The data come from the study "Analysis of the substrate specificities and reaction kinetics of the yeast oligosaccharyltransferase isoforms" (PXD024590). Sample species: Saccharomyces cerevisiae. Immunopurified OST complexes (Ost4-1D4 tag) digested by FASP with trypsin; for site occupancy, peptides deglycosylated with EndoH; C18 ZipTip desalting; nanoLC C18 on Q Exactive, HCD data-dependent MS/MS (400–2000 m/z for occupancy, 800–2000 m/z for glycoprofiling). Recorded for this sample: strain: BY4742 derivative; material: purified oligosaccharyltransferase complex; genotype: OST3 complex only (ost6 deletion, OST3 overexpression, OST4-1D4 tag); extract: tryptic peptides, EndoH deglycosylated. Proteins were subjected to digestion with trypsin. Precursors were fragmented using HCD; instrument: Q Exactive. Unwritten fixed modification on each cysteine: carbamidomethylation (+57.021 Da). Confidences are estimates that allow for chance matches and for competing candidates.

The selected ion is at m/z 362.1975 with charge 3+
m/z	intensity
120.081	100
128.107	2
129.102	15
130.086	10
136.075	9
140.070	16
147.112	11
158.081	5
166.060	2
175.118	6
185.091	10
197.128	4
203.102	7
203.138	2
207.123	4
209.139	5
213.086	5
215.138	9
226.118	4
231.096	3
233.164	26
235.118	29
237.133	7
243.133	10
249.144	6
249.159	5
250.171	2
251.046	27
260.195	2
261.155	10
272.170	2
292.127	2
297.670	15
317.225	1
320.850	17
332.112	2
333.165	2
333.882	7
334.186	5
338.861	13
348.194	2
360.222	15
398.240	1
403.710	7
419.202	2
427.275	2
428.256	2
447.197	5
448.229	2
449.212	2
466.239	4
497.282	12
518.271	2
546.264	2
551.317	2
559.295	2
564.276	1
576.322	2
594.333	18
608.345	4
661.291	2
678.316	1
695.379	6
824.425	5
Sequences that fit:
- FIETPHVNK (near certain)
PTMs: none
Calculated monoisotopic mass: 1083.5713 Da
Precursor error: -0.6 ppm
Species: Saccharomyces cerevisiae
Observed mass: 1083.571 Da
Fragment assignments: 147.112 [y1]; 360.222 [y3]; 497.282 [y4]; 249.144 [y4(2+)]; 594.333 [y5]; 297.670 [y5(2+)]; 695.379 [y6]; 348.194 [y6(2+)]; 824.425 [b7]; 129.102 [y1-H2O]; 130.086 [y1-NH3]; 403.710 [b7-H2O(2+)]; 233.164 [a2]; 203.102 [int. ET-CO]; 207.123 [int. PH-CO]; 209.139 [int. HV-CO]; 213.086 [int. ET-H2O]; 215.138 [int. IE-CO]; 231.096 [int. ET]; 235.118 [int. PH]; 237.133 [int. HV]; 243.133 [int. IE]; 334.186 [int. PHV]; 448.229 [int. PHVN]; 120.081 [Imm-F]